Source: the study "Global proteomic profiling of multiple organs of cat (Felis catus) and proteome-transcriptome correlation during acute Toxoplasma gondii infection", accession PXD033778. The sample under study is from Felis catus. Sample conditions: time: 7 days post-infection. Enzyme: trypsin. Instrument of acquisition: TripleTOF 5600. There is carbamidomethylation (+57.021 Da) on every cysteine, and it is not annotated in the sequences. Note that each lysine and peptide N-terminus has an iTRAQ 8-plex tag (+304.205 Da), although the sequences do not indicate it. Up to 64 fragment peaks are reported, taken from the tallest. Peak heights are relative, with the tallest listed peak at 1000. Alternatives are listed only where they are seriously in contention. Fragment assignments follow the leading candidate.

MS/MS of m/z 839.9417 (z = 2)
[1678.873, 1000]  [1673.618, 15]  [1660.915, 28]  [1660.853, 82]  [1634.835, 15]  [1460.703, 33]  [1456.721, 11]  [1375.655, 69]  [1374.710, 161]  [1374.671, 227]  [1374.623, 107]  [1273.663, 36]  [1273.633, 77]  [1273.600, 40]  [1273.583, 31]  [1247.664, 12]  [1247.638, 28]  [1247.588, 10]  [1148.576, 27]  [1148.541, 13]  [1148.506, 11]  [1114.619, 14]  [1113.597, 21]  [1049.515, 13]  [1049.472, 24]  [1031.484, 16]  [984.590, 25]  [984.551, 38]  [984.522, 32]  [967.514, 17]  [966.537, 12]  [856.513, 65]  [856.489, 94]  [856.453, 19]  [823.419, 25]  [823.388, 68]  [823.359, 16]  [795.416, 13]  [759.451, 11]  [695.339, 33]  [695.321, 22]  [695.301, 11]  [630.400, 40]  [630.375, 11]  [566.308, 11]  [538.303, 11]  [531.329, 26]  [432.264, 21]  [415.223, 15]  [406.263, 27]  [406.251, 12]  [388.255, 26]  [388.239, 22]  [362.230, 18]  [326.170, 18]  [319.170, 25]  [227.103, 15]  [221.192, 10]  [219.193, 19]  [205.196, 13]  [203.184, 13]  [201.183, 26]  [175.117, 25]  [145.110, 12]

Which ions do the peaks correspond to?
1678.87 (prec) | 856.49 (y8) | 1273.63 (y11) | 823.39 (b4) | 630.40 (y6) | 984.55 (y9) | 695.34 (b3) | 1247.64 (b8) | 406.26 (b1) | 531.33 (y5) | 175.12 (y1) | 319.17 (y3) | 1049.47 (b6) | 1113.60 (y10) | 432.26 (y4) | 967.51 (y9-NH3) | 1031.48 (b6-H2O) | 415.22 (y4-NH3) | 1148.54 (b7) | 966.54 (y9-H2O) | 759.45 (y7) | 538.30 (a2)

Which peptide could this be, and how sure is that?
TCEQPEVVLGSR
Posterior probability: 99%